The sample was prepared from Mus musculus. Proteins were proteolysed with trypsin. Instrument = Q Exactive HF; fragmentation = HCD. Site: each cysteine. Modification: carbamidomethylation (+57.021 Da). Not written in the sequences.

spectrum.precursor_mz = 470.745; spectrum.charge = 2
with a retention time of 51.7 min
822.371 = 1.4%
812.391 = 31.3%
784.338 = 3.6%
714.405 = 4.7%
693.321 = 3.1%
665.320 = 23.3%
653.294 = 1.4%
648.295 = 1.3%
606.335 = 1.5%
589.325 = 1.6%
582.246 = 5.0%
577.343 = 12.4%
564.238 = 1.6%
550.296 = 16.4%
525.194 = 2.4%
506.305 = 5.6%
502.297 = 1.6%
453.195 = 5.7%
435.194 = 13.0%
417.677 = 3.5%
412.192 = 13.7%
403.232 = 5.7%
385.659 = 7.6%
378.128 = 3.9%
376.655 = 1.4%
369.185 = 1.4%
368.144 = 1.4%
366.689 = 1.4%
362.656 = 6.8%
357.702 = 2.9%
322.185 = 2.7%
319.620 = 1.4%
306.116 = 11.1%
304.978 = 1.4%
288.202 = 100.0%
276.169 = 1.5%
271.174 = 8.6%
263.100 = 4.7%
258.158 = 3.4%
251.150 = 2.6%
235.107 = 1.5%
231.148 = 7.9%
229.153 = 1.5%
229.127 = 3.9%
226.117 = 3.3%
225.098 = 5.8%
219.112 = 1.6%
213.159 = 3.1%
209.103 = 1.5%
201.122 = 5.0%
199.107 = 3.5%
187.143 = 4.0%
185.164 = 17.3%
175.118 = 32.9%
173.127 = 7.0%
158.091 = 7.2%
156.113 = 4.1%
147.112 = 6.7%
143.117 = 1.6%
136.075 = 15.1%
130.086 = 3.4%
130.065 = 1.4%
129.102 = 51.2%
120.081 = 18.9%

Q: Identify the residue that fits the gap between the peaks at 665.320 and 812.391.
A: The peaks are 147.071 apart, matching phenylalanine (F) with residue mass 147.068.

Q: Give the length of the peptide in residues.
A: Number of residues: 7.

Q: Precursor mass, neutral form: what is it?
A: Multiplying (m/z − 1.00728) by 2 gives a neutral mass of 939.475 Da.

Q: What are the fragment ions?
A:
120.081,immonium F
158.091,y1-17
175.118,y1
235.107,int. FD-28
258.158,b2-18
263.100,int. FD
271.174,y2-17
276.169,b2
288.202,y2
378.128,int. DFD
403.232,y3
525.194,int. FDFD
550.296,y4
648.295,y5-17
653.294,b5
665.320,y5
812.391,y6

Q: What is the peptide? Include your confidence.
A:
#1 KFDFDLR	99%
Likely also present: HSIEDIHAFAIR, charge 3, m/z 470.25; its peaks: b2 225.098, y4 506.305, y5 577.343, b5 582.246, y6 714.405